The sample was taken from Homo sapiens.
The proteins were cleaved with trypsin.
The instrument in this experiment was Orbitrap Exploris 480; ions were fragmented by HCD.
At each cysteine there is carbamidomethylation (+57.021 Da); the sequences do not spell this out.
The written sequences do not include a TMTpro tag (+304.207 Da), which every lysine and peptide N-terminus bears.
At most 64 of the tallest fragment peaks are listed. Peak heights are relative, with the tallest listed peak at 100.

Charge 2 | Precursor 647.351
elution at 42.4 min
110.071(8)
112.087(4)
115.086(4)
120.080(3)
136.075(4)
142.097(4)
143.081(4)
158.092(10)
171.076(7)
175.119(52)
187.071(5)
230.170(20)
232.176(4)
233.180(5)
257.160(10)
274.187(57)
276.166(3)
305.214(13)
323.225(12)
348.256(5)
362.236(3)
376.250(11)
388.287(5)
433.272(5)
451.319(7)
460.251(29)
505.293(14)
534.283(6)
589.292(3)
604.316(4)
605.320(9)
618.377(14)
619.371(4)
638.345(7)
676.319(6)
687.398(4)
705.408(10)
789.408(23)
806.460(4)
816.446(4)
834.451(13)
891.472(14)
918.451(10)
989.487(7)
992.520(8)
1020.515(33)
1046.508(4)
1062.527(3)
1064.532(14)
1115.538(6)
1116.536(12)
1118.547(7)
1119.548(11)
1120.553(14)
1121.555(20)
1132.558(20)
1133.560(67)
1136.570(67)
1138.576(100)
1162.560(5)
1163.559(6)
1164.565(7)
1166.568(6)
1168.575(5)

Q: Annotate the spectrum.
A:
m/z 175.119: y(1) +R
m/z 274.187: y(2) +V
m/z 460.251: y(4) +GQ(deam)
m/z 589.292: y(5) +E
m/z 676.319: y(6) +S
m/z 789.408: y(7) +L
m/z 918.451: y(8) +E
m/z 376.250: b(1) +A
m/z 505.293: b(2) +E
m/z 618.377: b(3) +L
m/z 705.408: b(4) +S
m/z 834.451: b(5) +E
m/z 891.472: b(6) +G
m/z 1020.515: b(7) +Q(deam)
m/z 158.092: y(1)-NH3
m/z 257.160: y(2)-NH3
m/z 687.398: b(4)-H2O
m/z 816.446: b(5)-H2O
m/z 348.256: a(1)
m/z 806.460: a(5)
m/z 992.520: a(7)
m/z 638.345: parent-H2O++
m/z 112.087: imm(R-NH3)
m/z 305.214: whole tag

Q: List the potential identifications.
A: AELSEGQ(deam)VR
Est. probability: 99%